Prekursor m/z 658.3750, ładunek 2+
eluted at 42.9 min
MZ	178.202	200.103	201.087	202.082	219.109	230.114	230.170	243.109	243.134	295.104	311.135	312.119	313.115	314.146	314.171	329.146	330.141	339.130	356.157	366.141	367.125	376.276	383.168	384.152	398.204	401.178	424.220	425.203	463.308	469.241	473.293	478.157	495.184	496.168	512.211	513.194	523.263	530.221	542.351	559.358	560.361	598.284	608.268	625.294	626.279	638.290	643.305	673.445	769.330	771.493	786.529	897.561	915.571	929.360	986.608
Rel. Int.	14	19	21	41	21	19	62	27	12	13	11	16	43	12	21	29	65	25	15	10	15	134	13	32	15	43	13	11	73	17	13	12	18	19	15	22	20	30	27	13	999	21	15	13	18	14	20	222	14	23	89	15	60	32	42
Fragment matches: y1 = 376.276 | y2 = 463.308 | y3 = 560.361 | y4 = 673.445 | y5 = 786.529 | y6 = 915.571 | y7 = 986.608 | b2 = 202.082 | b3 = 330.141 | b4 = 401.178 | b5 = 530.221 | b6 = 643.305 | y3-H2O = 542.351 | y6-H2O = 897.561 | b3-NH3 = 313.115 | b4-H2O = 383.168 | b4-NH3 = 384.152 | b5-H2O = 512.211 | b5-NH3 = 513.194 | b6-H2O = 625.294 | b6-NH3 = 626.279 | internal QA = 200.103 | internal AE = 201.087 | internal NQ = 243.109 | internal EL = 243.134 | internal QAE-H2O = 311.135 | internal NQA = 314.146 | internal AEL = 314.171 | internal QAE = 329.146 | cleaved tag = 230.170
Assignment: SNQAELLPSK[TMT6plex]
Match confidence: secure
Modifications: a TMT 6/10/11-plex tag on K10 | Error: +0.6 ppm | Explained intensity: 84% | Species: Mus musculus | Observed mass: 1314.735 Da | Order taken from the database: S1-N2

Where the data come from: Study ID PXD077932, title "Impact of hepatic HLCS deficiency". Taxonomy: Mus musculus. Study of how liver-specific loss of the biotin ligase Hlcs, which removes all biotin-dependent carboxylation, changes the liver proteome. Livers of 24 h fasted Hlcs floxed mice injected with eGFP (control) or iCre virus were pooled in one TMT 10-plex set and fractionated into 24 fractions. Recorded for this sample: run type: fraction series; material: liver; genotype: Hlcs floxed; time: 24 h fasted; tmt mix: eGFP-injected control and iCre-injected Hlcs liver knockout; fraction: 20. Digestion of the proteins employed trypsin. Instrument and fragmentation method: Orbitrap Fusion Lumos, HCD.